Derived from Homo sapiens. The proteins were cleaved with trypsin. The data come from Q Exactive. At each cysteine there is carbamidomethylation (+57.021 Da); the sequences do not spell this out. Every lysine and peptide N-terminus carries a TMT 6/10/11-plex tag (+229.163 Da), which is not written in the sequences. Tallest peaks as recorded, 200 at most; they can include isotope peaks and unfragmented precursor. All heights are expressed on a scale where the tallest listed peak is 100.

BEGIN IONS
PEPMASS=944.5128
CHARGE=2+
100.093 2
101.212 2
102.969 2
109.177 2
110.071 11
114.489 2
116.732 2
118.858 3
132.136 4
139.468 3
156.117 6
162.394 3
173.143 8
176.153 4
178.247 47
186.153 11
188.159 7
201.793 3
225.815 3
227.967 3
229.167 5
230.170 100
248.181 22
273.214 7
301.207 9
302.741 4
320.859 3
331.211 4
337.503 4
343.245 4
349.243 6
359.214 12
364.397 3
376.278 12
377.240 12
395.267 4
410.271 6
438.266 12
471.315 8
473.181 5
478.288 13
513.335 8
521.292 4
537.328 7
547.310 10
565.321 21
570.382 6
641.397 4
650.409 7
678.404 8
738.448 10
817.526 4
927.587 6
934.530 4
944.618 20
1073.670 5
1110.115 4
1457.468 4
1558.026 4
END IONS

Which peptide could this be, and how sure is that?
FTSIPCSQPQHK - 0.99

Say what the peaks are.
m/z 110.071: immonium H
m/z 230.170: tag ion
m/z 349.243: a1+
m/z 376.278: y1+
m/z 377.240: b1+
m/z 473.181: int. PCSQ
m/z 478.288: b2+
m/z 513.335: y2+
m/z 537.328: a3+
m/z 547.310: b3-H2O+
m/z 565.321: b3+
m/z 641.397: y3+
m/z 650.409: a4+
m/z 678.404: b4+
m/z 738.448: y4+

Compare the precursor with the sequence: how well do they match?
Since the calculated m/z is 944.5112, the error works out to +1.7 ppm.

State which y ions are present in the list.
y1, y2, y3 and y4.